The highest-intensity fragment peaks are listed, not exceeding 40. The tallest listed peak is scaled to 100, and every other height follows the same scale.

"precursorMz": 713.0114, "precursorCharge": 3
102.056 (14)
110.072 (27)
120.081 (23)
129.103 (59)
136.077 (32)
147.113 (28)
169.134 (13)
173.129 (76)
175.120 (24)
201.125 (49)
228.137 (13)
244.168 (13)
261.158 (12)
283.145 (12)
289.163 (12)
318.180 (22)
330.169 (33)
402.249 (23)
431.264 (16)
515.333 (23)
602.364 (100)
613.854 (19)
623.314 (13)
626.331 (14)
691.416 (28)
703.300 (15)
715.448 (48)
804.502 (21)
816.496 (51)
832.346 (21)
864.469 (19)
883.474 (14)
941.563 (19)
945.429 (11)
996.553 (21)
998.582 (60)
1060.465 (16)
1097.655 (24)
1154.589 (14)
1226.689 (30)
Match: VPM(+15.99)TEEELDNM(+15.99)TLSLINR (confidence 0.99)
Modifications: oxidation on M3 and oxidation on M11
Calculated monoisotopic mass: 2136.0079 Da
Matched intensity: 34%
Protein match: Iron-sulfur cluster biogenesis chaperone, mitochondrial (SSQ1, Q05931)
Species: Saccharomyces cerevisiae
Measured neutral mass: 2136.012 Da
Order not shown by the fragments: V1-E6, N10-M11
Peak assignments: 102.056 imm(E), 169.134 a2, 175.120 y1, 289.163 y2, 402.249 y3, 515.333 y4, 602.364 y5, 703.300 b6, 715.448 y6, 816.496 y7, 832.346 b7, 945.429 b8, 1060.465 b9

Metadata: Origin (species): Saccharomyces cerevisiae. Proteins were proteolysed with trypsin. Fragmentation type: HCD.